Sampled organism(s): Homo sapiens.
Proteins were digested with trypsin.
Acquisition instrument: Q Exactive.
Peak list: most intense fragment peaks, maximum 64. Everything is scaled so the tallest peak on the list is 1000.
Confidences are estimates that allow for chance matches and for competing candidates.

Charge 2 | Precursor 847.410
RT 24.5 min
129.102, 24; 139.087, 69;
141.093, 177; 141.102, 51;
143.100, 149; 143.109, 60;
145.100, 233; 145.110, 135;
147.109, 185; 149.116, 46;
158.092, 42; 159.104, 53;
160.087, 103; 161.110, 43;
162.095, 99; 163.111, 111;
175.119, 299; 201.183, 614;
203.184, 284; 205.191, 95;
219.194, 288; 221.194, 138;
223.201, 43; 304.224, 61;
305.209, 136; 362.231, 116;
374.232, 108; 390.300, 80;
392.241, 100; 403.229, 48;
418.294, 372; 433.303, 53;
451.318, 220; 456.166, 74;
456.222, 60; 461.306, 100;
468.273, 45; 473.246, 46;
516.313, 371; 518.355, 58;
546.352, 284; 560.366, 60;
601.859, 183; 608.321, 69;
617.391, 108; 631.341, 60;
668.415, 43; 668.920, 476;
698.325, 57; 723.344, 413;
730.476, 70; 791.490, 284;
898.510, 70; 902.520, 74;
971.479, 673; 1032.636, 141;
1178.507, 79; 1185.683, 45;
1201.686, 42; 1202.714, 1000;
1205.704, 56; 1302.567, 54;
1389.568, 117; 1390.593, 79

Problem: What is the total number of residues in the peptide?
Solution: Residues: 12.

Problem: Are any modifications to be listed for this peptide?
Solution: Yes. Reportable: an iTRAQ 8-plex tag on the N-terminus.

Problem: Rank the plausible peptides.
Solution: [+304.2054]-SSEDPNEDIVER (99%)

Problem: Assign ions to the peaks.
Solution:
y1-NH3 158.092
y1 175.119
b1 392.241
y3 403.229
y4 516.313
b3 608.321
y5 631.341
b4 723.344
y8 971.479
b8 1178.507
y11 1302.567